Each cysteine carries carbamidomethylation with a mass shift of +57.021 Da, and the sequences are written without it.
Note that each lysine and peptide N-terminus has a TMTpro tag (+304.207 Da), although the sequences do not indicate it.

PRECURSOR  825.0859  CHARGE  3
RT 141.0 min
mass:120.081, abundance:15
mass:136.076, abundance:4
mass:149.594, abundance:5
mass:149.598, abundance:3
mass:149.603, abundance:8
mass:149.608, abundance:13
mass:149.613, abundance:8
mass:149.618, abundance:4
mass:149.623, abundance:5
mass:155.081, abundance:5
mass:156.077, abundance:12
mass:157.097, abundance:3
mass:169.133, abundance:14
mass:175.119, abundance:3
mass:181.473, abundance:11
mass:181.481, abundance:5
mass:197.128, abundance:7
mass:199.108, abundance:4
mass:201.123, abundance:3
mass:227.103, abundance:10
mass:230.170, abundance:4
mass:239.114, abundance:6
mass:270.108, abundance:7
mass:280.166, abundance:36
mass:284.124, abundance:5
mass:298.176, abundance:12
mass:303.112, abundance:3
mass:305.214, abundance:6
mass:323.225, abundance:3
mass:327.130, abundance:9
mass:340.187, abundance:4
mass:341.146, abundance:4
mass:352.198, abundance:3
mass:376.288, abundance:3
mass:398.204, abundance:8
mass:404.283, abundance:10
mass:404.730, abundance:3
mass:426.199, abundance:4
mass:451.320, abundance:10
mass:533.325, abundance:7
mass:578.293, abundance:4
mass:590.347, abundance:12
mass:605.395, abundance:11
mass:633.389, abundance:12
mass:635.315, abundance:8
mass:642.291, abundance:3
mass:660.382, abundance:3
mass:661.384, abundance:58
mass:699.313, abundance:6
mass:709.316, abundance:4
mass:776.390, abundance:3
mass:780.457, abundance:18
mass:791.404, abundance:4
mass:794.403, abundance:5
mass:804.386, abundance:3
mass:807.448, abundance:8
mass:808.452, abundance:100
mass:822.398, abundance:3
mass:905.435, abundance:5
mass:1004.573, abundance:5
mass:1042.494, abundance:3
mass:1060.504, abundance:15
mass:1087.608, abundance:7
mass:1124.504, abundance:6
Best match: VEGAFPVTMLPGDGVGPELM(ox)H (0.98)
Modifications: oxidation on M20
Elemental formula: C104[13C]7H174N24[15N]2O33S2
Mass error: +0.2 ppm
Bond coverage: 11 of 20
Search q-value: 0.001
From protein: Isocitrate dehydrogenase [NAD] subunit, mitochondrial (Idh3b, Q91VA7)
Protein positions: 44-64
Taxon: Mus musculus
Peptide ends: one end was not made by the enzyme
Peaks accounted for:
m/z 120.081: immonium F
m/z 155.081: int(PG)
m/z 156.077: y1
m/z 157.097: int(GV)
m/z 169.133: int(PV-CO)
m/z 197.128: int(PV)
m/z 199.108: int(PE-CO)
m/z 201.123: int(VT)
m/z 227.103: int(PE)
m/z 239.114: y2-CH4SO
m/z 270.108: int(PGD)
m/z 280.166: int(PVT-H2O)
m/z 284.124: int(GPE)
m/z 298.176: int(PVT)
m/z 303.112: y2
m/z 305.214: tag ion
m/z 327.130: int(PGDG)
m/z 340.187: int(PEL)
m/z 352.198: y3-CH4SO
m/z 376.288: a1
m/z 404.283: b1
m/z 426.199: int(PGDGV)
m/z 533.325: b2
m/z 578.293: y5-CH4SO
m/z 590.347: b3
m/z 633.389: a4
m/z 635.315: y6-CH4SO
m/z 642.291: y5
m/z 661.384: b4
m/z 699.313: y6
m/z 780.457: a5
m/z 791.404: y8-CH4SO
m/z 808.452: b5
m/z 1004.573: b7
m/z 1060.504: y11-CH4SO
m/z 1087.608: b8-H2O
m/z 1124.504: y11

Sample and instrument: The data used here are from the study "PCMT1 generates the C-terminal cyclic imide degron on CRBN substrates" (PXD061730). The study's record names Homo sapiens and Mus musculus. Recorded for this sample: run type: fraction series; material: hippocampus; tmt channels: wild type and Crbn knockout mice (4 each); fraction: 10. Proteins were proteolysed with trypsin. Spectra were recorded on Orbitrap Eclipse using HCD fragmentation.